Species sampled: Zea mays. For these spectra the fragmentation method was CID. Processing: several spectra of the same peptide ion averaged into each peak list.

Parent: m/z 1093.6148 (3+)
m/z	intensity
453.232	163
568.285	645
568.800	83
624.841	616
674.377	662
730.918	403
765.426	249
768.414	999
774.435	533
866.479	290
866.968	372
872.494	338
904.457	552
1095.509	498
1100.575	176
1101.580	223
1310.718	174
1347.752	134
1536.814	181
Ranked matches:
  LPAINAPTNTAAIVLSPVPQPLPVPPAAPPHAF | 0.60
Peak assignments:
568.285 → y5
904.457 → y9
1100.575 → y11
1310.718 → y13
768.414 → y15 2+
866.479 → y17 2+
1347.752 → b14
866.968 → y17 2+ 13C
1101.580 → y11 13C